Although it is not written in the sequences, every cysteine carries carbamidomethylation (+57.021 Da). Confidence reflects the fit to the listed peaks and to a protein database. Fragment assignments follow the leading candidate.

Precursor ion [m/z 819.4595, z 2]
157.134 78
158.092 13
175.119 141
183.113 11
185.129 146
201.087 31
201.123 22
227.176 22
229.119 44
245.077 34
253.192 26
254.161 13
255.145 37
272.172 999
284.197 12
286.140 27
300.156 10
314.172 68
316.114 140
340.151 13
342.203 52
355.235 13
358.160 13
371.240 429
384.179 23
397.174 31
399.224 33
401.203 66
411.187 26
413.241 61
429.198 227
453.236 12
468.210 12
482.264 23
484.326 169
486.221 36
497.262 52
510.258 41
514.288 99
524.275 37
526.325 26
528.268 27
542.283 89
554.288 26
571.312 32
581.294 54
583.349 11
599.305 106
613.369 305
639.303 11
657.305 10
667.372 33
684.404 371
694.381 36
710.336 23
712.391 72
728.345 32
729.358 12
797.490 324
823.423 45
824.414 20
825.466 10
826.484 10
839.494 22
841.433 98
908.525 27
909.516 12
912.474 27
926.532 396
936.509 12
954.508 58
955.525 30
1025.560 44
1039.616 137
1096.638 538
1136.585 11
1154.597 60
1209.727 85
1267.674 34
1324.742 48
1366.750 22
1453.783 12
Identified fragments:
m/z 157.134: a2
m/z 158.092: y1-NH3
m/z 175.119: y1
m/z 185.129: b2
m/z 201.087: int(AQ[Deamidated])
m/z 201.123: int(DL-CO)
m/z 229.119: int(DL)
m/z 245.077: int(Q[Deamidated]D)
m/z 254.161: y2-H2O
m/z 255.145: y2-NH3
m/z 272.172: y2
m/z 284.197: int(LGL)
m/z 286.140: int(DLG)
m/z 300.156: int(GLE)
m/z 314.172: b3
m/z 316.114: int(AQ[Deamidated]D)
m/z 342.203: int(ELV)
m/z 358.160: int(Q[Deamidated]DL)
m/z 371.240: y3
m/z 399.224: int(DLGL)
m/z 401.203: a4
m/z 411.187: b4-H2O
m/z 413.241: int(LGLE)
m/z 429.198: b4
m/z 484.326: y4
m/z 514.288: a5
m/z 524.275: b5-H2O
m/z 542.283: b5
m/z 571.312: a6
m/z 581.294: b6-H2O
m/z 599.305: b6
m/z 613.369: y5
m/z 667.372: y6-NH3
m/z 684.404: y6
m/z 694.381: b7-H2O
m/z 712.391: b7
m/z 797.490: y7
m/z 823.423: b8-H2O
m/z 841.433: b8
m/z 908.525: y8-H2O
m/z 926.532: y8
m/z 936.509: b9-H2O
m/z 954.508: b9
m/z 1025.560: b10
m/z 1039.616: y9
m/z 1096.638: y10
m/z 1136.585: b11-H2O
m/z 1154.597: b11
m/z 1209.727: y11
m/z 1267.674: b12
m/z 1324.742: y12
m/z 1366.750: b13
m/z 1453.783: y13
First choice: IAQ[Deamidated]DLGLELAELVPR
Probability correct: 99%
Mods: deamidation on Q3
Formula: C73H124N18O24
Precursor neutral mass: 1636.904 Da

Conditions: The analysed material came from Homo sapiens. Protease used: trypsin. Fragmented by HCD.